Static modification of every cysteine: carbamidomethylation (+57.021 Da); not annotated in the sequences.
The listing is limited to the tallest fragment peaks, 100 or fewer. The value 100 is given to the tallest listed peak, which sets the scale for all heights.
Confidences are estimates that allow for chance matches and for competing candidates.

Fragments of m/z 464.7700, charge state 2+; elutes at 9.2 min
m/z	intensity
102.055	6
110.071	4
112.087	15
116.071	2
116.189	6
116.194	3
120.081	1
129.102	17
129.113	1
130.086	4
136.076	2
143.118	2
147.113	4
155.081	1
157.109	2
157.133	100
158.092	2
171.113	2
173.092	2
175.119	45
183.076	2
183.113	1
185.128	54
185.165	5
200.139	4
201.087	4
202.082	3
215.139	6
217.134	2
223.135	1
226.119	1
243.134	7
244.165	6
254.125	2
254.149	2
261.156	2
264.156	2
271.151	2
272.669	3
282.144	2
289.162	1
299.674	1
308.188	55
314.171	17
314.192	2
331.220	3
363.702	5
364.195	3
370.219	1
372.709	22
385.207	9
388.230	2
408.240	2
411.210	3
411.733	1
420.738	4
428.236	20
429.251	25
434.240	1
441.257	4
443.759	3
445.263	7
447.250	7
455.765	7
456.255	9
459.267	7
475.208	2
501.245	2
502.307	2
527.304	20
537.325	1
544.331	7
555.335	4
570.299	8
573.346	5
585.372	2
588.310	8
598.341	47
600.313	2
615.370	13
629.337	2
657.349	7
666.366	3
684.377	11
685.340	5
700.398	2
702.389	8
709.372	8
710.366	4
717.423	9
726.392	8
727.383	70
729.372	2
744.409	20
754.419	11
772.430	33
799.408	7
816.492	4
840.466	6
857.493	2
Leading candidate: ALEAVNRR, 0.99
PTMs: none
Elemental formula: C38H69N15O12
Bond coverage: 7 of 7
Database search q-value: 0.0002
Precursor neutral mass: 927.525 Da
Order not shown by the fragments: none
Assigned peaks:
* 102.055 = Imm-E
* 112.087 = Imm-R-NH3
* 129.113 = Imm-R
* 143.118 = internal AV-CO
* 157.109 = y_1-H2O
* 157.133 = a_2
* 158.092 = y_1-NH3
* 171.113 = internal AV
* 173.092 = internal EA-CO
* 175.119 = y_1
* 183.076 = internal EA-H2O
* 185.128 = b_2
* 201.087 = internal EA
* 215.139 = internal LE-CO
* 243.134 = internal LE
* 264.156 = y_4-NH3 2+
* 271.151 = internal NR
* 272.669 = y_4 2+
* 299.674 = y_5-NH3 2+
* 308.188 = y_5 2+
* 314.171 = b_3
* 314.192 = y_2-NH3
* 331.220 = y_2
* 363.702 = y_6-H2O 2+
* 364.195 = y_6-NH3 2+
* 370.219 = internal VNR
* 372.709 = y_6 2+
* 385.207 = b_4
* 420.738 = y_7-NH3 2+
* 428.236 = y_3-NH3
* 429.251 = y_7 2+
* 441.257 = internal AVNR
* 445.263 = y_3
* 455.765 = p-H2O 2+
* 456.255 = p-NH3 2+
* 527.304 = y_4-NH3
* 544.331 = y_4
* 598.341 = y_5-NH3
* 615.370 = y_5
* 727.383 = y_6-NH3
* 744.409 = y_6
* 754.419 = b_7
* 840.466 = y_7-NH3
* 857.493 = y_7

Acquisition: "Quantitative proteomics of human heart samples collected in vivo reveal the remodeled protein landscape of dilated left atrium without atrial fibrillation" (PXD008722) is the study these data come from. Sample organism: Homo sapiens. Recorded for this sample: material: right atrium biopsy; clinical group: mitral valve regurgitation; fraction: 1. Protein cleavage by trypsin. The instrument was Q Exactive, and the fragmentation method was HCD.